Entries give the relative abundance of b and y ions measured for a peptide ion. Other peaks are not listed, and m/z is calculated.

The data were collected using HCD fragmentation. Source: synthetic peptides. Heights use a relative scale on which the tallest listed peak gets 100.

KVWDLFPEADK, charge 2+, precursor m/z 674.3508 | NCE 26
147.11 <9> = y1
228.17 <17> = b2
262.14 <8> = y2
333.18 <11> = y3
529.28 <17> = b4
559.27 <51> = y5
560.77 <6> = y9 2+
642.36 <6> = b5
706.34 <23> = y6
789.43 <20> = b6
819.42 <22> = y7
934.45 <23> = y8
1015.52 <5> = b8
1086.56 <10> = b9
1120.53 <100> = y9
1201.59 <11> = b10
1219.60 <37> = y10

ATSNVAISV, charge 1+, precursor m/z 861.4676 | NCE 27
173.09 <3> = b2
205.12 <6> = y2
374.17 <17> = b4
473.24 <80> = b5
488.31 <4> = y5
544.27 <100> = b6
657.36 <94> = b7
744.39 <20> = b8

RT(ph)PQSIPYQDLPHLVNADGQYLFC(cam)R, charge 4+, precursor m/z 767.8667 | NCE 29
175.12 <11> = y1
282.12 <5> = b4 2+
298.15 <4> = y4 2+
325.64 <11> = b5 2+
335.15 <20> = y2
338.12 <38> = b2
379.69 <8> = y5 2+
430.70 <5> = b7 2+
482.22 <98> = y3
563.23 <22> = b4
595.30 <97> = y4
633.78 <4> = b10 2+
650.27 <35> = b5
758.37 <100> = y5
763.35 <59> = b6
769.37 <24> = y19 3+
825.39 <5> = b21 3+
845.41 <17> = y14 2+
863.92 <8> = b14 2+
886.42 <11> = y6
901.95 <9> = y15 2+
913.45 <10> = b15 2+
943.45 <24> = y7
959.47 <10> = y16 2+
970.47 <14> = b16 2+
1005.99 <14> = b17 2+
1023.50 <22> = y17 2+
1058.47 <9> = y8
1063.51 <26> = b18 2+
1092.02 <14> = b19 2+
1105.03 <13> = y18 2+
1129.51 <5> = y9
1153.55 <62> = y19 2+
1156.05 <39> = b20 2+
1237.58 <5> = b21 2+
1243.55 <9> = y10
1266.55 <8> = b10
1342.62 <7> = y11
1455.70 <5> = y12

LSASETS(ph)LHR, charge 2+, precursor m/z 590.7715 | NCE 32
175.12 <60> = y1
201.12 <100> = b2
272.16 <10> = b3
312.18 <41> = y2
347.16 <5> = y5 2+
359.19 <14> = b4
425.26 <35> = y3
455.19 <32> = y7 2+
488.24 <8> = b5
490.71 <31> = y8 2+
534.23 <44> = y9 2+
592.26 <22> = y4
693.31 <29> = y5
822.35 <19> = y6
909.38 <85> = y7
980.42 <65> = y8
1067.45 <46> = y9

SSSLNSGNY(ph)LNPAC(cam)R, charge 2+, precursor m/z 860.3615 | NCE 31
175.07 <3> = b2
175.12 <9> = y1
262.10 <7> = b3
335.15 <11> = y2
375.19 <2> = b4
406.19 <5> = y3
489.23 <3> = b5
503.24 <100> = y4
576.26 <2> = b6
616.25 <3> = y10 2+
617.28 <33> = y5
673.27 <2> = y11 2+
729.81 <1> = y12 2+
730.37 <22> = y6
973.40 <14> = y7
990.36 <4> = b9
1087.44 <14> = y8
1144.46 <39> = y9
1217.48 <1> = b11
1231.49 <42> = y10
1345.54 <23> = y11

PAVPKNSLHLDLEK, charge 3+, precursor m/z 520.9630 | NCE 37
147.11 <21> = y1
169.10 <100> = b2
268.17 <16> = b3
276.16 <8> = y2
377.71 <4> = y6 2+
389.24 <10> = y3
472.77 <1> = b9 2+
504.27 <10> = y4
534.79 <2> = y9 2+
586.82 <4> = b11 2+
598.84 <8> = y10 2+
617.35 <10> = y5
647.36 <19> = y11 2+
694.39 <1> = b7
696.90 <1> = y12 2+
754.41 <14> = y6
807.47 <1> = b8
867.49 <3> = y7
954.53 <5> = y8
1068.57 <12> = y9
1196.66 <3> = y10
1293.72 <2> = y11

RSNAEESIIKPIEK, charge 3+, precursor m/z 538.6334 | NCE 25
147.11 <51> = y1
276.16 <12> = y2
279.64 <7> = b5 2+
307.70 <8> = y5 2+
344.16 <9> = b6 2+
358.18 <4> = b3
364.24 <30> = y6 2+
387.67 <23> = b7 2+
420.78 <20> = y7 2+
429.22 <21> = b4
444.21 <8> = b8 2+
464.30 <65> = y8 2+
486.29 <66> = y4
500.76 <6> = b9 2+
528.82 <33> = y9 2+
558.26 <56> = b5
593.34 <2> = y10 2+
613.33 <6> = b11 2+
614.39 <58> = y5
669.87 <17> = b12 2+
685.88 <2> = y12 2+
687.31 <65> = b6
727.47 <100> = y6
729.40 <3> = y13 2+
734.39 <42> = b13 2+
774.34 <67> = b7
840.56 <15> = y7
887.42 <51> = b8
927.59 <19> = y8
1000.51 <46> = b9
1056.63 <6> = y9
1128.60 <7> = b10

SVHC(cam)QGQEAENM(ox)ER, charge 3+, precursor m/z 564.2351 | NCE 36
175.12 <40> = y1
187.11 <10> = b2
283.12 <4> = y4 2+
304.16 <30> = y2
324.17 <53> = b3
335.14 <51> = b6 2+
347.64 <1> = y5 2+
383.16 <5> = y6 2+
399.17 <13> = b7 2+
451.20 <25> = y3
463.69 <12> = b8 2+
484.20 <42> = b4
499.21 <1> = b9 2+
565.24 <100> = y4
612.26 <70> = b5
669.28 <49> = b6
694.28 <98> = y5
765.32 <82> = y6
797.34 <47> = b7
894.36 <41> = y7
926.38 <23> = b8
997.42 <5> = b9

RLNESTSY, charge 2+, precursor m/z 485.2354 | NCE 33
182.08 <100> = y1
257.14 <3> = b4 2+
269.11 <47> = y2
270.19 <5> = b2
384.24 <20> = b3
513.28 <42> = b4
600.31 <30> = b5
701.36 <42> = b6
788.39 <42> = b7

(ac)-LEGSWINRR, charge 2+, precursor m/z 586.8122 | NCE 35
175.12 <40> = y1
279.68 <3> = y4 2+
285.14 <24> = b2
331.22 <3> = y2
342.17 <26> = b3
372.72 <9> = y5 2+
416.23 <6> = y6 2+
429.20 <13> = b4
444.74 <100> = y7 2+
509.26 <20> = y8 2+
558.35 <5> = y4
615.28 <2> = b5
744.43 <4> = y5
831.46 <2> = y6
888.48 <7> = y7
998.51 <11> = b8
1017.52 <16> = y8

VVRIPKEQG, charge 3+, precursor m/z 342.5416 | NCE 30
178.13 <22> = b3 2+
199.14 <14> = b2
204.10 <18> = y2
234.67 <6> = b4 2+
279.65 <2> = y5 2+
333.14 <4> = y3
347.24 <4> = b6 2+
355.25 <82> = b3
411.76 <20> = b7 2+
414.24 <24> = y7 2+
461.24 <14> = y4
463.77 <100> = y8 2+
468.33 <33> = b4
558.29 <29> = y5
565.38 <6> = b5
693.48 <6> = b6